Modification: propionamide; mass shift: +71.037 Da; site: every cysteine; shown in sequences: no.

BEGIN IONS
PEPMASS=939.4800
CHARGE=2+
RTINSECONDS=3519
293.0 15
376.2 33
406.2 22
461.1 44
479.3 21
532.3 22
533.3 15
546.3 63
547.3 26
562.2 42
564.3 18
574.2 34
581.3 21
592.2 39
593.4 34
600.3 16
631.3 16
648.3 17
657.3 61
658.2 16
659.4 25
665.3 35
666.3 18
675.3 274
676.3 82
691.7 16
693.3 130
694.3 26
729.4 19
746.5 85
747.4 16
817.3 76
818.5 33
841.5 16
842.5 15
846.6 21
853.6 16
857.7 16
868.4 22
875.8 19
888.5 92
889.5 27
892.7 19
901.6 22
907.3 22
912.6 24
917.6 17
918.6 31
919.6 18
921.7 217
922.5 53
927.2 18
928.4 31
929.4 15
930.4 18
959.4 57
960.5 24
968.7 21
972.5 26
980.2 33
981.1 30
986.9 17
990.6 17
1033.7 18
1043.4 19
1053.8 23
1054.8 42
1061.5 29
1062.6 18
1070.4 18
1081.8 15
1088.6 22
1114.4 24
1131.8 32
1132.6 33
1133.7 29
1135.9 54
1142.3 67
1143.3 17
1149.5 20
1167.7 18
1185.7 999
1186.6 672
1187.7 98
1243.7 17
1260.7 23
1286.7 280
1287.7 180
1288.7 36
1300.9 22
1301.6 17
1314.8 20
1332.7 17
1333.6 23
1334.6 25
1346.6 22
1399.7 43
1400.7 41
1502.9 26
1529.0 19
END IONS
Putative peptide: EGYELTPEAAASLGISAAK
Match confidence: 0.99
Intensity explained: 63%; Bonds covered: 10 of 18; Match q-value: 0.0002; Order not fixed by the main ion series: E1-E4, E8-A9, G14-I15, S16-K19
Fragment ions:
y(4): 376.2
y(6): 546.3
y(7): 659.4
y(8): 746.5
y(10): 888.5
y(12): 1088.6
y(13): 1185.7
y(14): 1286.7
y(15): 1399.7
b(4): 479.3
b(5): 592.2
b(6): 693.3
b(10): 1061.5
b(11): 1132.6
b(4)-H2O: 461.1
b(5)-H2O: 574.2
b(6)-H2O: 675.3
b(9)-H2O: 972.5
b(11)-H2O: 1114.4
a(6): 665.3
y(6) iso1: 547.3
b(6)-H2O iso1: 676.3
b(6) iso1: 694.3
y(8) iso1: 747.4
y(10) iso1: 889.5
b(10) iso1: 1062.6
b(11) iso1: 1133.7
y(13) iso1: 1186.6
y(14) iso1: 1287.7
y(15) iso1: 1400.7

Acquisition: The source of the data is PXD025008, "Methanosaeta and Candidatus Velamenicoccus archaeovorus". Metaproteomics of a methanogenic limonene-degrading enrichment culture containing Methanosaeta and the Omnitrophica (OP3) epibiont Candidatus Velamenicoccus archaeovorus, to study its predatory metabolism. Two replicate cultures were split by differential centrifugation into three cell fractions (10kS cells, 100S aggregates, 100S cells), each separated by SDS-PAGE into 10 gel slices. Sample conditions: run type: fraction series; organism: Methanosaeta and Candidatus Velamenicoccus archaeovorus (enrichment culture); material: cells; medium: methanogenic medium with limonene as carbon source; extract: 10 000 S pellet (10kS cells); fraction: gel slice 02. Peptides were generated by digestion with trypsin. The mass spectrometer used was LTQ Orbitrap Velos, with CID as the fragmentation method. Expect fragment mass errors of up to 0.5 m/z.